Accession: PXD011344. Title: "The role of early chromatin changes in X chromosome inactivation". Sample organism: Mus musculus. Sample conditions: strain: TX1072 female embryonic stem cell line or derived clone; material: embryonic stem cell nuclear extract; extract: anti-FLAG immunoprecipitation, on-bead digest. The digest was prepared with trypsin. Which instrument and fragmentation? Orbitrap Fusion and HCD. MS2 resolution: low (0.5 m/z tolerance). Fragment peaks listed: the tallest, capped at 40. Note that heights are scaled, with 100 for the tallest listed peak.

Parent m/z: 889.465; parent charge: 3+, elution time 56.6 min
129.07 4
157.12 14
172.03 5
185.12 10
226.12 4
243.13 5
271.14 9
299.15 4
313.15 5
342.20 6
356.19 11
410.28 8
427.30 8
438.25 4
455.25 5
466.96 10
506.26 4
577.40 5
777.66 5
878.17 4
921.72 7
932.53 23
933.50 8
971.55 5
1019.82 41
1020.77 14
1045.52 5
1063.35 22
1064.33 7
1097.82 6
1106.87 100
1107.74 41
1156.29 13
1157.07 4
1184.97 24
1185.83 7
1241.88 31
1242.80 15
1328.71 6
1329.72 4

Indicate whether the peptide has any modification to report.
No.

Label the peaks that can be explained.
506.26 -> y4 | 577.40 -> y5 | 932.53 -> y8 | 466.96 -> y8 2+ | 1328.71 -> y12 | 777.66 -> y14 2+ | 878.17 -> y16 2+ | 921.72 -> y17 2+ | 1019.82 -> y19 2+ | 1063.35 -> y20 2+ | 1106.87 -> y21 2+ | 1156.29 -> y22 2+ | 1184.97 -> y23 2+ | 1241.88 -> y24 2+ | 185.12 -> b2 | 299.15 -> b3 | 356.19 -> b4 | 455.25 -> b5 | 1097.82 -> y21-H2O 2+ | 438.25 -> b5-NH3 | 271.14 -> a3 | 427.30 -> a5 | 157.12 -> y1-H2O or a2 | 933.50 -> y8 13C | 1329.72 -> y12 13C

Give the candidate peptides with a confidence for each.
ALNGVSSPVSSNPKSPVLPEEAPFSR
Match confidence: very strong, 99%